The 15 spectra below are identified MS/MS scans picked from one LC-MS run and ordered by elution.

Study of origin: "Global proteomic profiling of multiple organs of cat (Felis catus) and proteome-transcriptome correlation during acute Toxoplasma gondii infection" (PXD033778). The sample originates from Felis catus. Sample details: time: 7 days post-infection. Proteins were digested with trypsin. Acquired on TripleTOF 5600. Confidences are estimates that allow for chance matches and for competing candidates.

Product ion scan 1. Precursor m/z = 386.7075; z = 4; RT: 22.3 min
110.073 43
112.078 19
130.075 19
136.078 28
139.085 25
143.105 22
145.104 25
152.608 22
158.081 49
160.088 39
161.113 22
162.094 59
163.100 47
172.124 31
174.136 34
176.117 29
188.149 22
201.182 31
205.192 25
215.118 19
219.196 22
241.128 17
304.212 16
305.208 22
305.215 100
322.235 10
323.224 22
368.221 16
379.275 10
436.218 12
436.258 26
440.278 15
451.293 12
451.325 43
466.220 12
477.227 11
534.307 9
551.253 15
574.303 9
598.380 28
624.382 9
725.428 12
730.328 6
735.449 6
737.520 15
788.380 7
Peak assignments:
451.325 y1
598.380 y2
735.449 y3
368.221 y3++
436.258 b1
110.073 imm H
305.215 cleaved tag
Likeliest peptide: [+304.2054]-MPEM[+15.9949]HFK[+304.2054]
Estimated confidence: fairly high
Modifications: an iTRAQ 8-plex tag on the N-terminus, oxidation on M4 and an iTRAQ 8-plex tag on K7
Elemental formula: C55[13C]14H110N16[15N]2O17S2
Error: -9.0 ppm
Intensity explained: 24%
Source protein: AHNAK nucleoprotein (AHNAK, A0ABI8ARF9)
Protein's organism: Felis catus
Measured neutral mass: 1542.801 Da

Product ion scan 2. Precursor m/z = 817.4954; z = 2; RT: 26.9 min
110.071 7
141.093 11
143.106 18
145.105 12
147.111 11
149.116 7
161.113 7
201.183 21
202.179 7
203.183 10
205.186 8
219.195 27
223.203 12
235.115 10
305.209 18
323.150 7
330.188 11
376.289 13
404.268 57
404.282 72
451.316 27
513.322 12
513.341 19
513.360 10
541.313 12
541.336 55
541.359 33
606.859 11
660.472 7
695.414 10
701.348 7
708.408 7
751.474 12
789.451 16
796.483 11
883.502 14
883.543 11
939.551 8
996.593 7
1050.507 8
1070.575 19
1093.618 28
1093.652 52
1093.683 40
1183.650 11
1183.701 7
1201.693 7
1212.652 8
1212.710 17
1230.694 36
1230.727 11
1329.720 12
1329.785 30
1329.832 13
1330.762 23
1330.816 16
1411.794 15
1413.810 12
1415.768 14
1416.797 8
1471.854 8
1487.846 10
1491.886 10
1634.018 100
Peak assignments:
451.316 y1
796.483 y4
883.502 y5
996.593 y6
1093.652 y7
1230.727 y8
404.282 b1
541.336 b2
751.474 b4
939.551 b6
1070.575 b7
1183.701 b8
1212.710 y8-H2O
606.859 y8-H2O++
376.289 a1
513.341 a2
110.071 imm H
305.209 cleaved tag
Likeliest peptide: [+304.2054]-VHPISTMIK[+304.2054]
Estimated confidence: high
Modifications: an iTRAQ 8-plex tag on the N-terminus and an iTRAQ 8-plex tag on K9
Elemental formula: C60[13C]14H128N18[15N]2O18S
Error: -5.1 ppm
Intensity explained: 33%
Source protein: L-lactate dehydrogenase (LDHA, A0ABI7YCM0)
Protein's organism: Felis catus
Measured neutral mass: 1632.976 Da

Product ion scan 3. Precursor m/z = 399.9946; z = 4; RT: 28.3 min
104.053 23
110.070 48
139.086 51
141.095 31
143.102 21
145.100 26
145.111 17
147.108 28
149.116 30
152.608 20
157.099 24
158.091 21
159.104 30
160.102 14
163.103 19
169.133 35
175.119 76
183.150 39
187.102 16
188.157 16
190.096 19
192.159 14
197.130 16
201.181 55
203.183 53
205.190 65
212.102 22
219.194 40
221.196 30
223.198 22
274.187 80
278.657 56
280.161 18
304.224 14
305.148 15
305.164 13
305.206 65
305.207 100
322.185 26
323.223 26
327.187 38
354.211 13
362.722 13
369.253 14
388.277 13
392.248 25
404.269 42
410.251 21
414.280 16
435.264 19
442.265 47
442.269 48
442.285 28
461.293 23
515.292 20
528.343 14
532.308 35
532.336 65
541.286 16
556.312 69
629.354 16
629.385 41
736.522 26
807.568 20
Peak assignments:
175.119 y1
274.187 y2
369.253 b1++
158.091 y1-NH3
Likeliest peptide: [+304.2054]-K[+304.2054]FPNIDVR
Estimated confidence: fairly high
Modifications: an iTRAQ 8-plex tag on the N-terminus and an iTRAQ 8-plex tag on K1
Elemental formula: C59[13C]14H121N19[15N]2O18
Error: -7.2 ppm
Intensity explained: 9%
Source protein: NCK associated protein 1 like (NCKAP1L, A0ABI7ZZP7)
Protein's organism: Felis catus
Measured neutral mass: 1595.949 Da

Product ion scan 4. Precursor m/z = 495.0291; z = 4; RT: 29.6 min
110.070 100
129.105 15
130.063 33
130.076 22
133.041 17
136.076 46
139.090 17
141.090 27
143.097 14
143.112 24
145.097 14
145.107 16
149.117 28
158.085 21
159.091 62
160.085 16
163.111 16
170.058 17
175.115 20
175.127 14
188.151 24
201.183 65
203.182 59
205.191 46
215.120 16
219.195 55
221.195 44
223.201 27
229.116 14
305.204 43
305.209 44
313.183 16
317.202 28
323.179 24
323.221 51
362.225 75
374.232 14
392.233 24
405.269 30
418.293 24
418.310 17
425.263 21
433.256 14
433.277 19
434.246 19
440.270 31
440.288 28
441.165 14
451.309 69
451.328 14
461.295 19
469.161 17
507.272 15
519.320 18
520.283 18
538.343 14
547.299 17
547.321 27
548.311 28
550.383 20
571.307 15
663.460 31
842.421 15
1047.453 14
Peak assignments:
550.383 y2
663.460 y3
305.209 y5+++
433.277 b2
547.321 b3
1047.453 b7-NH3
405.269 a2
519.320 a3
469.161 internal GNC[+57.0215]H
110.070 imm H
159.091 imm W
Likeliest peptide: [+304.2054]-GANWGNC[+57.0215]HILVK[+304.2054]
Estimated confidence: fairly high
Modifications: an iTRAQ 8-plex tag on the N-terminus, carbamidomethylation on C7 and an iTRAQ 8-plex tag on K12
Elemental formula: C74[13C]14H141N25[15N]2O22S
Error: -0.1 ppm
Intensity explained: 22%
Source protein: Immunoglobulin domain-containing protein (CD300LF, A0ABI8AF61)
Protein's organism: Felis catus
Measured neutral mass: 1976.087 Da

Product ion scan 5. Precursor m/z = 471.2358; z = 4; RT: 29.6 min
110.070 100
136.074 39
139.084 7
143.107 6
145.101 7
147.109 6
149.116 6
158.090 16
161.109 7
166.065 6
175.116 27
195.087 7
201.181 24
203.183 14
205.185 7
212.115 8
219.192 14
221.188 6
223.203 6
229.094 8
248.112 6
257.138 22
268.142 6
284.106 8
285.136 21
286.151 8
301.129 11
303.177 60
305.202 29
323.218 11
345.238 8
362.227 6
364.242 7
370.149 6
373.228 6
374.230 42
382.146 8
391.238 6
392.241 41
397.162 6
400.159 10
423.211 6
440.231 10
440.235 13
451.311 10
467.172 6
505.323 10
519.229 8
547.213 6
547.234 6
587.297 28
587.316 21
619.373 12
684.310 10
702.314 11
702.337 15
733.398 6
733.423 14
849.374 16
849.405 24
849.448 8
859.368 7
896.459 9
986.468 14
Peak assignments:
175.116 y1
303.177 y3
440.235 y4
587.297 y5
702.337 y6
849.405 y7
986.468 y8
392.241 b1
505.323 b2
619.373 b3
733.423 b4
158.090 y1-NH3
286.151 y3-NH3
423.211 y4-NH3
684.310 y6-H2O
195.087 internal HG
229.094 internal NN
257.138 internal HF-CO
285.136 internal HF
301.129 internal YH
400.159 internal HFD
110.070 imm H
136.074 imm Y
Likeliest peptide: [+304.2054]-SLNNYHFDFHGAR
Estimated confidence: high
Modifications: an iTRAQ 8-plex tag on the N-terminus
Elemental formula: C78[13C]7H120N25[15N]O23
Error: -4.5 ppm
Intensity explained: 56%
Source protein: Ectonucleoside triphosphate diphosphohydrolase 1 (ENTPD1, A0ABI7WXF9)
Protein's organism: Felis catus
Measured neutral mass: 1880.914 Da

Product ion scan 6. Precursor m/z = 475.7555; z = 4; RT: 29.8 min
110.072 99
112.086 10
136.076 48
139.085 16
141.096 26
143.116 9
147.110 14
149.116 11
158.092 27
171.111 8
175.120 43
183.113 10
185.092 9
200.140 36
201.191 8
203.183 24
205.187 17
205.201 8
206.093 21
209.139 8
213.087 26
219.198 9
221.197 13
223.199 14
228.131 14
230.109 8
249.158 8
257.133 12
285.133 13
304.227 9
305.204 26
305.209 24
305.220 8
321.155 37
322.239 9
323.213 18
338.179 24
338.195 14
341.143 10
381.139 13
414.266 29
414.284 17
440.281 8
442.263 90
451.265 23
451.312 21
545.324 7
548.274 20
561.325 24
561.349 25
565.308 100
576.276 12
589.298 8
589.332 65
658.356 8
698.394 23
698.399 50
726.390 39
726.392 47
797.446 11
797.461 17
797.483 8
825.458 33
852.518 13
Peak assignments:
175.120 y1
338.179 y2
451.265 y3
565.308 y4
442.263 b1
589.332 b2
726.392 b3
825.458 b4
158.092 y1-NH3
321.155 y2-NH3
548.274 y4-NH3
414.284 a1
561.349 a2
698.399 a3
797.461 a4
143.116 internal GI-CO
171.111 internal GI
185.092 internal PD-CO
213.087 internal PD
228.131 internal IN
285.133 internal FH
341.143 internal PDQ
110.072 imm H
112.086 imm R-NH3
136.076 imm Y
305.209 cleaved tag
Likeliest peptide: [+304.2054]-HFHVPDQGINIYR
Estimated confidence: high
Modifications: an iTRAQ 8-plex tag on the N-terminus
Elemental formula: C80[13C]7H130N25[15N]O22
Error: -6.8 ppm
Intensity explained: 61%
Source protein: Actin binding LIM protein 1 (ABLIM1, A0ABI7WTD5)
Protein's organism: Felis catus
Measured neutral mass: 1898.993 Da

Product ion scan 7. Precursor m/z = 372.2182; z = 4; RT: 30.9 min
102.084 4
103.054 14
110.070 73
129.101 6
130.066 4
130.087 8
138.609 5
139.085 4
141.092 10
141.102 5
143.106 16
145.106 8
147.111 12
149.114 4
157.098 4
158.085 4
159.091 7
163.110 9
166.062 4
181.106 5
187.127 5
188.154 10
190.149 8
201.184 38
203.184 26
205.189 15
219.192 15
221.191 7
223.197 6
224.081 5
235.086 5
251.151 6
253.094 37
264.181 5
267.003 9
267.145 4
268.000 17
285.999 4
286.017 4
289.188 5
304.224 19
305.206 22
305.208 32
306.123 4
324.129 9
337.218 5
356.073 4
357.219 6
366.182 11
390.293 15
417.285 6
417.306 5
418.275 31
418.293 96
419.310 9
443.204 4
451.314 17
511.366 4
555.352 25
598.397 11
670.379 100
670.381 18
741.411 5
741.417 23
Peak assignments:
451.314 y1
598.397 y2
418.293 b1
555.352 b2
670.381 b3
741.417 b4
324.129 internal HDA
366.182 internal AFF
110.070 imm H
Likeliest peptide: [+304.2054]-LHDAFFK[+304.2054]
Estimated confidence: high
Modifications: an iTRAQ 8-plex tag on the N-terminus and an iTRAQ 8-plex tag on K7
Elemental formula: C57[13C]14H108N16[15N]2O16
Error: -11.0 ppm
Intensity explained: 31%
Source protein: PSP proline-rich domain-containing protein (SF3B2, A0ABI8ART7)
Protein's organism: Felis catus
Measured neutral mass: 1484.844 Da

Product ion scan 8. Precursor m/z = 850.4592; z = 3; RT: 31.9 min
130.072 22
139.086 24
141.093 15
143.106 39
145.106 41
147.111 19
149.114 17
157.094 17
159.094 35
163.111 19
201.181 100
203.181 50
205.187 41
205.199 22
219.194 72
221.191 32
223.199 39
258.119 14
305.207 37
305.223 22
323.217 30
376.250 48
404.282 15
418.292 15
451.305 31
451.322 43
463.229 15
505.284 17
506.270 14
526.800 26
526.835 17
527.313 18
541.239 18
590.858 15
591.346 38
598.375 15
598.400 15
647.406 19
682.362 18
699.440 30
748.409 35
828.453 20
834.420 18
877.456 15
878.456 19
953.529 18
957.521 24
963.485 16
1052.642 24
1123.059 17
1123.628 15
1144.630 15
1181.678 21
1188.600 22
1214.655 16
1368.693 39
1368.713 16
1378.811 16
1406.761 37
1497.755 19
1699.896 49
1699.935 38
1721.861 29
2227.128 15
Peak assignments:
451.322 y1
598.375 y2
699.440 y3
957.521 y5
1214.655 y7
1368.713 y9
1497.755 y10
682.362 y12+++
376.250 b1
505.284 b2
1181.678 b5
591.346 b5++
1406.761 b8
1721.861 b10
541.239 internal PGAWE
159.094 imm W
Likeliest peptide: [+304.2054]-AEK[+304.2054]DEPGAWEETFK[+304.2054]
Estimated confidence: high
Modifications: an iTRAQ 8-plex tag on the N-terminus, an iTRAQ 8-plex tag on K3 and an iTRAQ 8-plex tag on K14
Elemental formula: C94[13C]21H177N26[15N]3O35
Error: -0.8 ppm
Intensity explained: 25%
Source protein: Glucosidase II alpha subunit (GANAB, A0ABI8ARR4)
Protein's organism: Felis catus
Measured neutral mass: 2548.356 Da

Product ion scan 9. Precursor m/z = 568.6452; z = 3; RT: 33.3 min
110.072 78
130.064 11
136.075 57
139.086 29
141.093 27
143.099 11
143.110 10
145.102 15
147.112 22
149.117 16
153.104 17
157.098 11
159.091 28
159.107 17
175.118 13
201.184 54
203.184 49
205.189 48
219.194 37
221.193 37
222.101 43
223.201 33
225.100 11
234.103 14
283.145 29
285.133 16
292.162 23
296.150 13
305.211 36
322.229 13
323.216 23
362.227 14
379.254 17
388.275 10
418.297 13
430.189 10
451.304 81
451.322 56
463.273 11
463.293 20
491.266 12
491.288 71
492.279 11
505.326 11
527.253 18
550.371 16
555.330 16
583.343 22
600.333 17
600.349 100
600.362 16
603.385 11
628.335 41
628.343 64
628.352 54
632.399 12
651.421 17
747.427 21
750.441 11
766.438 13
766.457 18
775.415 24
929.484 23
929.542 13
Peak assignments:
451.322 y1
766.457 y4
929.542 y5
491.288 b1
628.352 b2
775.415 b3
527.253 b5++
463.293 a1
600.362 a2
747.427 a3
110.072 imm H
136.075 imm Y
159.091 imm W
305.211 cleaved tag
Likeliest peptide: [+304.2054]-WHFYDTVK[+304.2054]
Estimated confidence: high
Modifications: an iTRAQ 8-plex tag on the N-terminus and an iTRAQ 8-plex tag on K8
Elemental formula: C68[13C]14H118N18[15N]2O19
Error: -9.1 ppm
Intensity explained: 30%
Source protein: Succinate dehydrogenase [ubiquinone] flavoprotein subunit, mitochondrial (SDHA, A0ABI7VTC6)
Protein's organism: Felis catus
Measured neutral mass: 1702.914 Da

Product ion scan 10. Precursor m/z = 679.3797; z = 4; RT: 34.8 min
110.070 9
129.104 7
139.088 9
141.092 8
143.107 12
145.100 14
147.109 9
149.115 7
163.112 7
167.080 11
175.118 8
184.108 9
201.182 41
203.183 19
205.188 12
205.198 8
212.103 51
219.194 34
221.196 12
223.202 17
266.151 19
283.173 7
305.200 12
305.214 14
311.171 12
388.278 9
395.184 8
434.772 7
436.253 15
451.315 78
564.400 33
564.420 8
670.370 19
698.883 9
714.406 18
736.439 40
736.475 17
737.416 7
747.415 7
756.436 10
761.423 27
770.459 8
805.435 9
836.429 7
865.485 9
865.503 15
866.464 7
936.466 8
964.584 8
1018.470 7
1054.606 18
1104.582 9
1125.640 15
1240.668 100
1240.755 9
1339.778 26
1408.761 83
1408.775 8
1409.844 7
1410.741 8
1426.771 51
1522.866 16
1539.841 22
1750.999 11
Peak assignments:
451.315 y1
564.400 y2
736.439 y4
865.485 y5
436.253 b1
434.772 b2++
1054.606 b4
1125.640 b5
1240.668 b6
670.370 b7++
1426.771 b8
1539.841 b9
1408.775 b8-H2O
761.423 b9-H2O++
311.171 internal PNV
Likeliest peptide: [+304.2054]-MK[+304.2054]GEADVSLPNVEGDLK[+304.2054]
Estimated confidence: high
Modifications: an iTRAQ 8-plex tag on the N-terminus, an iTRAQ 8-plex tag on K2 and an iTRAQ 8-plex tag on K17
Elemental formula: C97[13C]21H200N29[15N]3O37S
Error: -7.0 ppm
Intensity explained: 40%
Source protein: AHNAK nucleoprotein (AHNAK, A0ABI8ARF9)
Protein's organism: Felis catus
Measured neutral mass: 2713.490 Da

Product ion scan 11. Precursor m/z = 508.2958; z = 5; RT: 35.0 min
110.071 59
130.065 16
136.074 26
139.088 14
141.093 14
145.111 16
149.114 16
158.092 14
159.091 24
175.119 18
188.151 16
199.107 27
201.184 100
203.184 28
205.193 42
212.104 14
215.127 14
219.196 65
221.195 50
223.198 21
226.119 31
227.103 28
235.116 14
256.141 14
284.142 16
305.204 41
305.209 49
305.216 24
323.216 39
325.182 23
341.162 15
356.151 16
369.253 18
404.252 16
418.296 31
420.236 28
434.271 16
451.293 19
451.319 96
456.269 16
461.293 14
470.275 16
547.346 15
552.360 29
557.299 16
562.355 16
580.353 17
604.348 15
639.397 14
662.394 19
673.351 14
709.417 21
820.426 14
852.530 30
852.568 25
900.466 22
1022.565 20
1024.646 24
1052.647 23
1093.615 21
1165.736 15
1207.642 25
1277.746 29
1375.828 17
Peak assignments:
451.319 y1
580.353 y2
709.417 y3
369.253 b1++
852.530 b2
1052.647 b4
1277.746 b6
639.397 b6++
562.355 y2-H2O
820.426 y4-H2O
461.293 b3-H2O++
1024.646 a4
305.209 cleaved tag
Likeliest peptide: [+304.2054]-K[+304.2054]DSLPQVLLPEEEK[+304.2054]
Estimated confidence: fairly high
Modifications: an iTRAQ 8-plex tag on the N-terminus, an iTRAQ 8-plex tag on K1 and an iTRAQ 8-plex tag on K14
Elemental formula: C93[13C]21H193N26[15N]3O34
Error: -17.9 ppm
Intensity explained: 23%
Source protein: Rac/Cdc42 guanine nucleotide exchange factor 6 (ARHGEF6, A0ABI7WG41)
Protein's organism: Felis catus
Measured neutral mass: 2536.443 Da

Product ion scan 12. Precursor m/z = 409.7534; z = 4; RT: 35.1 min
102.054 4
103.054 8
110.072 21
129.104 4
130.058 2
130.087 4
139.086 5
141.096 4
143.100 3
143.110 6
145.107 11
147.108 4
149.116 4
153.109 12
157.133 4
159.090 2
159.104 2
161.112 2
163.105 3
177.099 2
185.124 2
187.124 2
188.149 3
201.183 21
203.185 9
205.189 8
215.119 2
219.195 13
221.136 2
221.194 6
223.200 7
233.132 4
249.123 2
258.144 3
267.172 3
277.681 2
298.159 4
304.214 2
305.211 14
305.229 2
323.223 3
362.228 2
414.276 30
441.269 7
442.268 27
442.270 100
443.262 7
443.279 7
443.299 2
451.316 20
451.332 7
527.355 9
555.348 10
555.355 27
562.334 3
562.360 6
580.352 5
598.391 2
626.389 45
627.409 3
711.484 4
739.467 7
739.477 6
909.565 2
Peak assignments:
451.316 y1
580.352 y2
442.270 b1
555.355 b2
626.389 b3
739.477 b4
909.565 b6
414.276 a1
527.355 a2
598.391 a3
102.054 imm E
110.072 imm H
305.211 cleaved tag
Likeliest peptide: [+304.2054]-HIALLGFEK[+304.2054]
Estimated confidence: high
Modifications: an iTRAQ 8-plex tag on the N-terminus and an iTRAQ 8-plex tag on K9
Elemental formula: C63[13C]14H126N18[15N]2O18
Error: -7.6 ppm
Intensity explained: 51%
Source protein: Neutrophil cytosolic factor 1 (NCF1, A0ABI7YJC1)
Protein's organism: Felis catus
Measured neutral mass: 1634.984 Da

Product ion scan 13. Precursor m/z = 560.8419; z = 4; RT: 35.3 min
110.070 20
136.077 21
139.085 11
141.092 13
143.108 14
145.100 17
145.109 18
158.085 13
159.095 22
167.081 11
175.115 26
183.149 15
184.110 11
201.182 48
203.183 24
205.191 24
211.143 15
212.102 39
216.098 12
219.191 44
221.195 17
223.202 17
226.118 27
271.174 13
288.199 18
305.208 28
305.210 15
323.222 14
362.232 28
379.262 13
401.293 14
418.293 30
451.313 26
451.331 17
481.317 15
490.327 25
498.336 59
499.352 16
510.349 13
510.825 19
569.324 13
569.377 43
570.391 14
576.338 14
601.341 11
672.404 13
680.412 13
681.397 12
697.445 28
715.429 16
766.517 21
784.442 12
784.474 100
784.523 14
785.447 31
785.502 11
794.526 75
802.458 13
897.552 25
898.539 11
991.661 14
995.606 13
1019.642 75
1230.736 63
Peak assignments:
288.199 y2
401.293 y3
498.336 y4
569.377 y5
697.445 y6
784.474 y7
897.552 y8
362.232 b1
794.526 b2
1019.642 b4
1230.736 b6
672.404 b7++
271.174 y2-NH3
481.317 y4-NH3
680.412 y6-NH3
305.210 cleaved tag
Likeliest peptide: [+304.2054]-GK[+304.2054]PQPNLLSQAPLLR
Estimated confidence: high
Modifications: an iTRAQ 8-plex tag on the N-terminus and an iTRAQ 8-plex tag on K2
Elemental formula: C87[13C]14H174N28[15N]2O26
Error: -10.7 ppm
Intensity explained: 40%
Source protein: Heme oxygenase (HMOX1, A0ABI7Z282)
Protein's organism: Felis catus
Measured neutral mass: 2239.338 Da

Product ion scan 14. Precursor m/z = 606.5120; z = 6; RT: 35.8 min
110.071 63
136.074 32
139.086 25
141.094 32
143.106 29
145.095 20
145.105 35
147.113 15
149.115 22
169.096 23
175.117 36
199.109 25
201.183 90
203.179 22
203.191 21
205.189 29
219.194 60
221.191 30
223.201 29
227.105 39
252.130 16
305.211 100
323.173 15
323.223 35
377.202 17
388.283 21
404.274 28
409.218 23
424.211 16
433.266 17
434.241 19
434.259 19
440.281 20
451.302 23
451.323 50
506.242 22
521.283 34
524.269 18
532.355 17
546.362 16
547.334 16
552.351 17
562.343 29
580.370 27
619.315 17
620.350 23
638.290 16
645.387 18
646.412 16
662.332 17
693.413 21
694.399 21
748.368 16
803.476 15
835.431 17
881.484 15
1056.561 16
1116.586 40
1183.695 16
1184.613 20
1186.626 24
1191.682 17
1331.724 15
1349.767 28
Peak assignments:
175.117 y1
377.202 y3
506.242 y4
619.315 y5
748.368 y6
1116.586 y10
434.259 b1
521.283 b2
620.350 b3
562.343 b5++
1349.767 b7
305.211 cleaved tag
Likeliest peptide: [+304.2054]-ESVAK[+304.2054]PEIPATAAPDK[+304.2054]PALSELEMAR
Estimated confidence: fairly high
Modifications: an iTRAQ 8-plex tag on the N-terminus, an iTRAQ 8-plex tag on K5 and an iTRAQ 8-plex tag on K16
Elemental formula: C139[13C]21H269N40[15N]3O49S
Error: +1.9 ppm
Intensity explained: 23%
Source protein: Eukaryotic translation initiation factor 4 gamma 3 (EIF4G3, A0ABI8ALN3)
Protein's organism: Felis catus
Measured neutral mass: 3633.028 Da

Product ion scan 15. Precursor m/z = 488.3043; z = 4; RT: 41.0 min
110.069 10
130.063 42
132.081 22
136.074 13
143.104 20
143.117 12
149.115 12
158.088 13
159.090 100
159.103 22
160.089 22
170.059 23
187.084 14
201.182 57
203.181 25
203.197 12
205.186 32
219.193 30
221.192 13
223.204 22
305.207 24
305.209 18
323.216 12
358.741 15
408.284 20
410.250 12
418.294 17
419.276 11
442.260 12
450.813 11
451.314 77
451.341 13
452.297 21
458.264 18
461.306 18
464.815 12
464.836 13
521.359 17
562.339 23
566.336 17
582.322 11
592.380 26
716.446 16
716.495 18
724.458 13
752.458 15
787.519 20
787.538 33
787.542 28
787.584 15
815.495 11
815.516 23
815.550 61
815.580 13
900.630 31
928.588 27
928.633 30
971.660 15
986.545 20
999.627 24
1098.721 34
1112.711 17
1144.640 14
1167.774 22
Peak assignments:
451.314 y1
461.306 b1
358.741 b4++
815.550 b5
928.633 b6
464.815 b6++
521.359 b7++
1098.721 b8
562.339 y2-NH3
1167.774 b9-H2O
787.542 a5
900.630 a6
159.090 imm W
Likeliest peptide: [+304.2054]-RVVGVLLGSWQK[+304.2054]
Estimated confidence: high
Modifications: an iTRAQ 8-plex tag on the N-terminus and an iTRAQ 8-plex tag on K12
Elemental formula: C76[13C]14H152N24[15N]2O21
Error: -7.9 ppm
Intensity explained: 33%
Source protein: MPN domain-containing protein (PSMD7, A0ABI7WB74)
Protein's organism: Felis catus
Measured neutral mass: 1949.188 Da